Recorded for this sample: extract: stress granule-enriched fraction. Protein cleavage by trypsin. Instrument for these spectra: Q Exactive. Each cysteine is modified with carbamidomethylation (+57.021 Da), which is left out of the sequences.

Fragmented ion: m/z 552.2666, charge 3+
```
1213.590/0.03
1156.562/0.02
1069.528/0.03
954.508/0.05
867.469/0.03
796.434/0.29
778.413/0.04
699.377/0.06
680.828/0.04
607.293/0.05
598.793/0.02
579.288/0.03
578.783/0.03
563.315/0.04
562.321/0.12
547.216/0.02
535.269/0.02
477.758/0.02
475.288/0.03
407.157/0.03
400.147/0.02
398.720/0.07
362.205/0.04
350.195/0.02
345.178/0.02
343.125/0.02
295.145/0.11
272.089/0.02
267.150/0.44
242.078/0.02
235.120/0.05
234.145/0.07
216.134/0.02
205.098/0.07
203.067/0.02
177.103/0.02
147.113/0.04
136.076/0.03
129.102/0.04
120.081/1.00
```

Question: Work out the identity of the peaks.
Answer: 147.113 -> y1 | 234.145 -> y2 | 362.205 -> y3 | 475.288 -> y4 | 562.321 -> y5 | 699.377 -> y6 | 350.195 -> y6(2+) | 796.434 -> y7 | 398.720 -> y7(2+) | 867.469 -> y8 | 954.508 -> y9 | 477.758 -> y9(2+) | 1069.528 -> y10 | 535.269 -> y10(2+) | 1156.562 -> y11 | 578.783 -> y11(2+) | 1213.590 -> y12 | 607.293 -> y12(2+) | 680.828 -> y13(2+) | 295.145 -> b2 | 129.102 -> y1-H2O | 216.134 -> y2-H2O | 345.178 -> y3-NH3 | 778.413 -> y7-H2O | 267.150 -> a2 | 177.103 -> internal FG-CO | 203.067 -> internal SD | 205.098 -> internal FG | 235.120 -> internal PH | 407.157 -> internal FGSD | 120.081 -> immonium F | 579.288 -> y11(2+) M+1

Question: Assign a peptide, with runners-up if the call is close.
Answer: FFFGSDSAPHSLQSK [near certain]

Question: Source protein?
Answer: dihydroorotase (FUG_LOCUS187909, A0A4E9DRZ9, Gibberella zeae), residues 246 to 260; the same sequence is also encoded elsewhere (other genes: 1).

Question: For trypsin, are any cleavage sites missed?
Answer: There are none.

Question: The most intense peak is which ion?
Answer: m/z 120.081 is due to immonium F, that is, the immonium ion of phenylalanine.